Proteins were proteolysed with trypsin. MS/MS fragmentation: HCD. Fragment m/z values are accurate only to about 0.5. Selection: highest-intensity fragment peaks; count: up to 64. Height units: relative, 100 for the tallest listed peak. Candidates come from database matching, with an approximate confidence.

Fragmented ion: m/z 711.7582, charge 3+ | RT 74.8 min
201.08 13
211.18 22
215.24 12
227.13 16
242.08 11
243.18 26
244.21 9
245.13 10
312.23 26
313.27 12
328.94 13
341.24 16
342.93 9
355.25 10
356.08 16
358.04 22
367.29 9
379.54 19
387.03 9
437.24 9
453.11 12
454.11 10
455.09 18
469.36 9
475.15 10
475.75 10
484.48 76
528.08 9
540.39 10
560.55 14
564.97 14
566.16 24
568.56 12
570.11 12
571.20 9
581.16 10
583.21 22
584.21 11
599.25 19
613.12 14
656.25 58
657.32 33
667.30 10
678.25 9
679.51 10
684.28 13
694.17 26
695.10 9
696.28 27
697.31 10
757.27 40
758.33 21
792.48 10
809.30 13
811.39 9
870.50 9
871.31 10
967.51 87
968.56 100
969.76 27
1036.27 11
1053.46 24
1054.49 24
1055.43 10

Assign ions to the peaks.
y6	656.25
y7 +T	757.27
y8 +I	870.50
y9 +P	967.51
y9²⁺	484.48
b2 +QL	242.08
b5 +VIE	583.21
b6 +I	696.28
b7 +L	809.30
b9 +ED	1053.46
y3-NH3	358.04
b5-NH3	566.16
b6-H2O	678.25
b5 M+1	584.21
y6 M+1	657.32
b6 M+1	697.31
y7 M+1	758.33

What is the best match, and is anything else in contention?
- QLVIEILEDIPITPALISR, probability 99%

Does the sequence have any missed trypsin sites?
There are none.

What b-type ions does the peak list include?
b2, b5, b6, b7 and b9.

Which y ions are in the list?
y6, y7, y8 and y9.